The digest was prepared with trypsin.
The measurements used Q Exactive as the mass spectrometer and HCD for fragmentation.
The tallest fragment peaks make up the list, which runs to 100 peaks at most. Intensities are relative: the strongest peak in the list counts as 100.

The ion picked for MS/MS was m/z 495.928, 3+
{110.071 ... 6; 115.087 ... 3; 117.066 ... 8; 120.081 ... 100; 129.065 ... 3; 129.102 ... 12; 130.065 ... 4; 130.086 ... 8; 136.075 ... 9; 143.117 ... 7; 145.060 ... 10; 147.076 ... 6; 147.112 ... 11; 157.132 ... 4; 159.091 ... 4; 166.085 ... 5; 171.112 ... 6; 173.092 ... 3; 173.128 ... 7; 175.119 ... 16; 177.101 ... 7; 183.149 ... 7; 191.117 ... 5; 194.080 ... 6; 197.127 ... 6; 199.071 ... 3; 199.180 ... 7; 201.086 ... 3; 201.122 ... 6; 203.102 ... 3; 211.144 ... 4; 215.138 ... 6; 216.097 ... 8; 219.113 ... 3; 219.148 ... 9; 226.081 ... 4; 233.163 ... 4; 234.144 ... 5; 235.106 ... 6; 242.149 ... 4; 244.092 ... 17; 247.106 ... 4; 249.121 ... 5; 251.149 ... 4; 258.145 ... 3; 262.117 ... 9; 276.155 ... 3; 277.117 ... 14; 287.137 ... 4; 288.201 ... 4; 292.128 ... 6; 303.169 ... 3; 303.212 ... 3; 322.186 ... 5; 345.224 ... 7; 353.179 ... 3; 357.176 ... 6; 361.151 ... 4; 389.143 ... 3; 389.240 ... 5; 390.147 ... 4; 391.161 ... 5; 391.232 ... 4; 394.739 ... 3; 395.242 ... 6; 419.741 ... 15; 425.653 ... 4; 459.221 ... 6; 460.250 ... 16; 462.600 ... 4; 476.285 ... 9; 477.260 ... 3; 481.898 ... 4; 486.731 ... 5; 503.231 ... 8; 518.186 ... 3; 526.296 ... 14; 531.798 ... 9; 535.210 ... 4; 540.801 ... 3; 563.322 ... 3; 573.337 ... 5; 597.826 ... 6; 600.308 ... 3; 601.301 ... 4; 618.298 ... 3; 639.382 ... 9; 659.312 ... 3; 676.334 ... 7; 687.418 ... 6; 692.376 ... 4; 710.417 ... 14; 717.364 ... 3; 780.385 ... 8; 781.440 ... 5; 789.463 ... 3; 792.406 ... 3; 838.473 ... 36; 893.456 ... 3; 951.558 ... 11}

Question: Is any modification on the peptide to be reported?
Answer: No, nothing to report.

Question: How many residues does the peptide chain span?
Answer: The peptide is 14 residues long.

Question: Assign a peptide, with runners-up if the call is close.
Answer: SGFNELGAAIHLEK (confidence 0.99)

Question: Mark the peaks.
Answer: y1 at 147.112, y2 at 276.155, y3 at 389.240, y4 at 526.296, y5 at 639.382, y6 at 710.417, y7++ at 391.232, y8 at 838.473, y8++ at 419.741, y9 at 951.558, y9++ at 476.285, y10++ at 540.801, y11++ at 597.826, b2 at 145.060, b3 at 292.128, b5 at 535.210, y1-H2O at 129.102, y1-NH3 at 130.086, y2-H2O at 258.145, y10-H2O++ at 531.798, b4-NH3 at 389.143, b5-NH3 at 518.186, a2 at 117.066, int(GA) at 129.065, int(LG-CO) at 143.117, int(LG) at 171.112, int(NE-CO) at 216.097, int(NE-H2O) at 226.081, int(LGA) at 242.149, int(NE) at 244.092, int(IH) at 251.149, int(FN) at 262.117, int(AIH) at 322.186, int(NEL) at 357.176, int(FNE) at 391.161, imm H at 110.071, imm F at 120.081